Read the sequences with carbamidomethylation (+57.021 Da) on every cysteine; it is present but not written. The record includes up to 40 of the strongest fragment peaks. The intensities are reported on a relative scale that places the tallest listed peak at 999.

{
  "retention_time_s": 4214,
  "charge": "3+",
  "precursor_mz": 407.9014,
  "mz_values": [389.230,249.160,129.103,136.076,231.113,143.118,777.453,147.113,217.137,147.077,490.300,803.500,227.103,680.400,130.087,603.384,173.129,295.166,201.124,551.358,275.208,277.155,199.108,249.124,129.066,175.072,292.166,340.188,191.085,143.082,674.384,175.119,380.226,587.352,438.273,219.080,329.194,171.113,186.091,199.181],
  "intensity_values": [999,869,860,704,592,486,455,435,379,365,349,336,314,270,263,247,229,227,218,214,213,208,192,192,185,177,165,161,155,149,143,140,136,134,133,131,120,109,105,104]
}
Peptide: SSMLSLITNKK
How sure: 99%
Chemical formula: C52H96N14O17S; Calculated monoisotopic mass: 1220.6799 Da; Bond coverage: 6 of 10; Source protein: C-type lectin 10 (100329157, D2X2F6); Location: 70-80; Precursor neutral mass: 1220.682 Da; Order taken from the database: M3-L4, S5-L6, T8-N9
Fragment ions: {"129.103": "y1-18", "147.113": "y1", "147.077": "a2", "490.300": "y4", "803.500": "y7", "130.087": "y1-17", "603.384": "y5", "275.208": "y2", "175.072": "b2"}
Likely co-fragmented peptide: EFAVPEIYKK (3+), giving y3 438.273, y4 551.358, y5 680.400, y6 777.453

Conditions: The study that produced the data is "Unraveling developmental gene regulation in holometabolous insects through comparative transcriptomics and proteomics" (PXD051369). Material from Bombyx mori was analysed. The sample: material: whole animal; time: pupa, day 3 post-pupation; stage: pupa. Digestion enzyme: trypsin. Instrument: Orbitrap Exploris 480 (fragmentation by HCD).